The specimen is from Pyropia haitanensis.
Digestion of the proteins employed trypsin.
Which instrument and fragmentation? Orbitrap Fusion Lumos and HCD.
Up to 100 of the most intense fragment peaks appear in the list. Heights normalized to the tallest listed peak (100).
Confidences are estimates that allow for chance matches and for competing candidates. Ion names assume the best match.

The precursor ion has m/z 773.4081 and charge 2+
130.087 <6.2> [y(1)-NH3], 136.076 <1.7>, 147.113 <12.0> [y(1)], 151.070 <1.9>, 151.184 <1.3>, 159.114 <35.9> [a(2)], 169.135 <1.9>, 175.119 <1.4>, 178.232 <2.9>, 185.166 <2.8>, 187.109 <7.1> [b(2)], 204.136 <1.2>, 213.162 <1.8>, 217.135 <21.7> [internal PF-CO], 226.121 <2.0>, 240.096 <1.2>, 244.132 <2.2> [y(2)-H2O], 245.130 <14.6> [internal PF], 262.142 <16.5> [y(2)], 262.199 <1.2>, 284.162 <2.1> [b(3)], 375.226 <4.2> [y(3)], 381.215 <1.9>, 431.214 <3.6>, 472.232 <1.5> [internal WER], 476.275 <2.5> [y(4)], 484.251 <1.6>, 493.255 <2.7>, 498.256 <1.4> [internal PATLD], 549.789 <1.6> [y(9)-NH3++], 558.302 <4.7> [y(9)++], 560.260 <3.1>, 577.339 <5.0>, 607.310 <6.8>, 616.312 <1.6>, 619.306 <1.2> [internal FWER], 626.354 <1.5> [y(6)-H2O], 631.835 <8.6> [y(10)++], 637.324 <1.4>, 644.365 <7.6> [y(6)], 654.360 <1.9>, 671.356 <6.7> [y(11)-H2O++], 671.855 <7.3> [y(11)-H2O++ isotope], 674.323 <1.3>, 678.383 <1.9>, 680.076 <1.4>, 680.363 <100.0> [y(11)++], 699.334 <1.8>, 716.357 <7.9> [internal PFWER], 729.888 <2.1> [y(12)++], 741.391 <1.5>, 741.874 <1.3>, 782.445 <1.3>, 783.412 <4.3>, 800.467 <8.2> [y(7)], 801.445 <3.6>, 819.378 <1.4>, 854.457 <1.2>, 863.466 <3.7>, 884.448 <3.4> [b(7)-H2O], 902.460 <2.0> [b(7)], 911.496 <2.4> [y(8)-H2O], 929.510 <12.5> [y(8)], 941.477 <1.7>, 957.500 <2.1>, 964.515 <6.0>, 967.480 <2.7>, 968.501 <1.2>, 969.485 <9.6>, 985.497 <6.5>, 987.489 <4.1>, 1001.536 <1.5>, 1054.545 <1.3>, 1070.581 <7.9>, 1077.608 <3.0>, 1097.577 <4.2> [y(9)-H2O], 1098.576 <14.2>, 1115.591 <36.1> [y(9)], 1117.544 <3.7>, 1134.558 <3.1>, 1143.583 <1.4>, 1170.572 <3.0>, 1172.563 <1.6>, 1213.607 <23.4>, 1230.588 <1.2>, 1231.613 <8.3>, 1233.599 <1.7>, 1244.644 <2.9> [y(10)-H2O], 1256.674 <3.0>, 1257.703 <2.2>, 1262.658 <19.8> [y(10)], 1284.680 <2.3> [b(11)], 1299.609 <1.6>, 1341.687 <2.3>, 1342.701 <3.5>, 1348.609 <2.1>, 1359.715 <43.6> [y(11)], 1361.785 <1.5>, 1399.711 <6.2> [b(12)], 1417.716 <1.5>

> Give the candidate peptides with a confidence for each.
SVPFWERPATLDK, 99%

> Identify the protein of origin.
Uncharacterized protein (I4F81_011274, A0ACC3CG85, Pyropia yezoensis), residues 52 to 64.